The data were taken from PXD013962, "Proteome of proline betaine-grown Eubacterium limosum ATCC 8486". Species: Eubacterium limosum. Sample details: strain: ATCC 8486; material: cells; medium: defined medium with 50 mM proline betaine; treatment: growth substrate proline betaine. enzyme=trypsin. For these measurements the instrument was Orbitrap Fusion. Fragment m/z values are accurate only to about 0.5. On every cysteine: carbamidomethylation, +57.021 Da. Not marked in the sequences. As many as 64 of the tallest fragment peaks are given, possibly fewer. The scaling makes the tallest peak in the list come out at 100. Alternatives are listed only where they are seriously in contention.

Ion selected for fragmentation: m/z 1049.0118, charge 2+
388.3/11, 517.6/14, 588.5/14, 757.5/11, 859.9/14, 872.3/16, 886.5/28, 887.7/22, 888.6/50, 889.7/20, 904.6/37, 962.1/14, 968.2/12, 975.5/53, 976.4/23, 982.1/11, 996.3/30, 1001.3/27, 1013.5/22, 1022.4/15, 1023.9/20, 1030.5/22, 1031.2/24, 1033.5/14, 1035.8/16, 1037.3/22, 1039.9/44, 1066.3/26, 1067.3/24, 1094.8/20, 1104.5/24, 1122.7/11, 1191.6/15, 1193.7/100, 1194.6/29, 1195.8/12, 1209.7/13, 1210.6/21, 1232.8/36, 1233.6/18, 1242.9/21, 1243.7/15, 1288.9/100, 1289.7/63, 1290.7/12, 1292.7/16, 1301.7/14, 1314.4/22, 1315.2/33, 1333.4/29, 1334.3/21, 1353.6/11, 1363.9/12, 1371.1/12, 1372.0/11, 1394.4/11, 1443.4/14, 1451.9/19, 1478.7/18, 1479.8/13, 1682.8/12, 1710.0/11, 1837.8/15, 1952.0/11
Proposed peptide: AETLGFDAVFASGQDAEGAIK
Reliability: 99%
Modifications: none
Monoisotopic mass: 2096.0062 Da
Bond coverage: 12 of 20
Labelled peaks: 388.3: y4+ | 517.6: y5+ | 588.5: y6+ | 886.5: b9-H2O+ | 888.6: y9+ | 889.7: y9+ iso1 | 904.6: b9+ | 975.5: y10+ | 976.4: y10+ iso1 | 1013.5: y20++ | 1033.5: b10-H2O+ | 1039.9: parent-H2O++ | 1104.5: b11-H2O+ | 1122.7: b11+ | 1191.6: b12-H2O+ | 1193.7: y12+ | 1194.6: y12+ iso1 | 1209.7: b12+ | 1292.7: y13+ | 1363.9: y14+ | 1478.7: y15+ | 1479.8: y15+ iso1 | 1682.8: y17+ | 1710.0: b17+ | 1837.8: b19+